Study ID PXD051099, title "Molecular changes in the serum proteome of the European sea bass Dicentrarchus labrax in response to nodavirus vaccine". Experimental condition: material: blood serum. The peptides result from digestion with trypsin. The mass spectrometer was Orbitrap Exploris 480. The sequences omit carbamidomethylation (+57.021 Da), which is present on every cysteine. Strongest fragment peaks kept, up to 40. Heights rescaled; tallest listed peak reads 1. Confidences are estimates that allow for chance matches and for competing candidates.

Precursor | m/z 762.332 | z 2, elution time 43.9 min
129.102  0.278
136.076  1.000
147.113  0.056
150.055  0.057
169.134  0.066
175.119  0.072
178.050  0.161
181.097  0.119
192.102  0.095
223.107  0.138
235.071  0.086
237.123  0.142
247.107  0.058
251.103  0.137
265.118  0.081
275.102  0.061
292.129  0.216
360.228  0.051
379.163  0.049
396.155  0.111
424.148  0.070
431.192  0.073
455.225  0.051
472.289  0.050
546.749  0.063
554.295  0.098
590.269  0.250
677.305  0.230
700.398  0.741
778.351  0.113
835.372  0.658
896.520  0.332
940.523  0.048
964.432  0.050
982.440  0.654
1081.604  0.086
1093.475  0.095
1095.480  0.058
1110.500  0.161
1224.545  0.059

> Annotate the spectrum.
y1 at 175.119; y5 at 590.269; y6 at 677.305; y7 at 778.351; y8 at 835.372; y9 at 982.440; y10 at 1110.500; b2 at 251.103; y9-H2O at 964.432; y10-NH3 at 1093.475; y10-H2O(2+) at 546.749; b3-H2O at 396.155; a2 at 223.107; int. YQ at 292.129; int. SYQ at 379.163; imm. Y at 136.076

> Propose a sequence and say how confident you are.
YSYQFGTSPTCGR (99%)

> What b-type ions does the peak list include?
b2.

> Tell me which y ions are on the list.
y1, y5, y6, y7, y8, y9 and y10.

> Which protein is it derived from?
Proteoglycan 4b (prg4b, A0A8C4IS11), residues 629 to 641.

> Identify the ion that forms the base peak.
Identity of m/z 136.076: imm. Y - the immonium ion of tyrosine.